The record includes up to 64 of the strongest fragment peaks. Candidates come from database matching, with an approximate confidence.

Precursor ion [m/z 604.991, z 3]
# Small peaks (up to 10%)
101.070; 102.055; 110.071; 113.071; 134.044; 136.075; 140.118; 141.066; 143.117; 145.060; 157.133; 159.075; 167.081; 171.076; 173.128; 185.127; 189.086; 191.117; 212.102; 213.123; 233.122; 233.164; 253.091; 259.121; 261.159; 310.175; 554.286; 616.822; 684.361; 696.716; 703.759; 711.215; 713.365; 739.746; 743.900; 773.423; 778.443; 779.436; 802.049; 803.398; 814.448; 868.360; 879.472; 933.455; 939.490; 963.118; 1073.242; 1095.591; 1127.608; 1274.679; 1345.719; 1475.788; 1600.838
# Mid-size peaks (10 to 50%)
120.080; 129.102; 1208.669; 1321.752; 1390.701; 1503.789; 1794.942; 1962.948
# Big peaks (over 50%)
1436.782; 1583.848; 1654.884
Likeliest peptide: GTAFDILRGESSRIPPP (confidence 0.99)
Matched intensity: 72%; Cleavages seen: 10 of 16; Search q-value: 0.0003; Organism: Bos taurus; Precursor neutral mass: 1811.951 Da
Peak annotations:
m/z 213.12: y2
m/z 310.18: y3
m/z 939.49: y9
m/z 1095.59: y10
m/z 1208.67: y11
m/z 1321.75: y12
m/z 1436.78: y13
m/z 1583.85: y14
m/z 1654.88: y15
m/z 159.08: b2
m/z 1390.70: b13
m/z 1503.79: b14
m/z 1600.84: b15
m/z 141.07: b2-H2O
m/z 212.10: b3-H2O
m/z 1475.79: a14
m/z 102.06: immonium E
m/z 120.08: immonium F

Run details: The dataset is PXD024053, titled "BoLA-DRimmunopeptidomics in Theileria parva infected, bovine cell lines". Sample origin: Bos taurus. The peptides under study were measured in the absence of a protease digestion step.